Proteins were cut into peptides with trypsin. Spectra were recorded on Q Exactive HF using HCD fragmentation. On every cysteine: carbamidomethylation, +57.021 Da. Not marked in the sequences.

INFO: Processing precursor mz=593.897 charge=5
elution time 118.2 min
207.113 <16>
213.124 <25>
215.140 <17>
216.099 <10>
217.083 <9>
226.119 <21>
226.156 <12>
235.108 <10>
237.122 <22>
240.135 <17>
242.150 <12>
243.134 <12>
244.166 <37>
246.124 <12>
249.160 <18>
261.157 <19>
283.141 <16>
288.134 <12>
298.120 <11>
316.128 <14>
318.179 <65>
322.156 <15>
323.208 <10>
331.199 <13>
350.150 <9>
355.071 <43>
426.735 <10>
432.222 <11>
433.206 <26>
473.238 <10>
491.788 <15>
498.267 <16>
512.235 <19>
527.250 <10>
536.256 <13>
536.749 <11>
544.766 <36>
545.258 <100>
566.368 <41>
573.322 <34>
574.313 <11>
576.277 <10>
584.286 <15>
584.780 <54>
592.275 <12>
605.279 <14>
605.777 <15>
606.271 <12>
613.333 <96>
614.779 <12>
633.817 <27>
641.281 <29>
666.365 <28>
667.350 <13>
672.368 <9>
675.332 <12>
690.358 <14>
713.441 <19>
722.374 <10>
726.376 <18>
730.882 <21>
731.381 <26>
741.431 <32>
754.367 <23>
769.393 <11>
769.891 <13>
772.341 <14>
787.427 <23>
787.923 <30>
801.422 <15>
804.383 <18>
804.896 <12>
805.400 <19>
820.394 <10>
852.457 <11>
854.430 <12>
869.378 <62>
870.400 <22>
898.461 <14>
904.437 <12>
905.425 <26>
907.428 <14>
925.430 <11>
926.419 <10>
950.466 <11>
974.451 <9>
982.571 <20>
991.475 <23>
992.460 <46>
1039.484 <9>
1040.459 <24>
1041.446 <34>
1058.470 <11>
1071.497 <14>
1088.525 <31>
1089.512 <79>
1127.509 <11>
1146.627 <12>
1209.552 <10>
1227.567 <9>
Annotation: 244.166 is y2 +PK | 331.199 is y3 +S | 613.333 is y6 +PGQ | 741.431 is y7 +K | 982.571 is y9 +LQ | 491.788 is y9 2+ | 573.322 is y10 2+ +Y | 666.365 is y11 2+ +W | 730.882 is y12 2+ +E | 787.427 is y13 2+ +L | 1227.567 is b12 | 226.156 is y2-H2O | 498.267 is y5-H2O | 852.457 is y8-NH3 | 426.735 is y8-NH3 2+ | 722.374 is y12-NH3 2+ | 1209.552 is b12-H2O | 605.279 is b12-H2O 2+ | 605.777 is b12-NH3 2+ | 1039.484 is b18-NH3 2+ | 283.141 is internal PGQ | 592.275 is internal YLEW | 731.381 is y12 2+ iso1 | 787.923 is y13 2+ iso1
Peptide: SSQSIVHTN[+0.9840]GNTYLEWYLQKPGQSPK isolated at M+2 (70%); or SSQSIVHTNGN[+0.9840]TYLEWYLQKPGQSPK isolated at M+2 (15%)